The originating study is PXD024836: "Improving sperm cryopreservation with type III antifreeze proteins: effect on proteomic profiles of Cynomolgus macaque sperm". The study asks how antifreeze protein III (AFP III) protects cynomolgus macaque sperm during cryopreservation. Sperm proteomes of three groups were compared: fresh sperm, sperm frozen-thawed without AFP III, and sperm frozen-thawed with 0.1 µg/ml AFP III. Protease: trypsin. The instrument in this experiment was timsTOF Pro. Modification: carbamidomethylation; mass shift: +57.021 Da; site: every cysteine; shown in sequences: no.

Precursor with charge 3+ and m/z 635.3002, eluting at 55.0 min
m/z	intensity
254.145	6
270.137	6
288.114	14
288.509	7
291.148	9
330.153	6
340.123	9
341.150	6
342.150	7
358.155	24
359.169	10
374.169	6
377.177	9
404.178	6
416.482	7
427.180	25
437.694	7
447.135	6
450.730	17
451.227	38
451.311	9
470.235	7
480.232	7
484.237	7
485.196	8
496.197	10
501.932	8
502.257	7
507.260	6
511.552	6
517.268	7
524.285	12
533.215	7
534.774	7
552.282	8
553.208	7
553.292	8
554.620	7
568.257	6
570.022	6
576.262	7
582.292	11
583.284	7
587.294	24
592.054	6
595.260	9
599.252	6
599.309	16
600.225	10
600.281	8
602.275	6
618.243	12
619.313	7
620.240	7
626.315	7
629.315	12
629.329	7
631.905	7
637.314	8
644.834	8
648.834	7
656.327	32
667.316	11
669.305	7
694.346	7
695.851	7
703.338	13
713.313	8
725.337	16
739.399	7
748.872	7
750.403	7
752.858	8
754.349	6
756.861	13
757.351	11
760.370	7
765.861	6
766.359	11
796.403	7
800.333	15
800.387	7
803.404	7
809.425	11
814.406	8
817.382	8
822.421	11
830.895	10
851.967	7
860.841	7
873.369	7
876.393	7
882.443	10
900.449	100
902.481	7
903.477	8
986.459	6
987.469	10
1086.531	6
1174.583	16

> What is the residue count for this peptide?
Residues: 17.

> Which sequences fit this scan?
EMLEDISSVPFGHLDSK
Confidence in the match: 99%

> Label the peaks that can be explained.
599.31 y5, 656.33 y6, 803.40 y7, 900.45 y8, 450.73 y8++, 1086.53 y10, 587.29 y11++, 765.86 y14++, 822.42 y15++, 374.17 b3, 618.24 b5, 582.29 y5-NH3, 291.15 y5-H2O++, 882.44 y8-H2O, 534.77 y10-H2O++, 756.86 y14-H2O++, 757.35 y14-NH3++, 485.20 b4-H2O, 600.23 b5-H2O, 713.31 b6-H2O, 800.33 b7-H2O, 986.46 b9-H2O, 629.32 precursor-H2O+++, 358.16 int. LED, 667.32 int. PFGHLD, 766.36 y14++ iso1

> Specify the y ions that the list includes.
y5, y6, y7, y8, y10, y11, y14 and y15.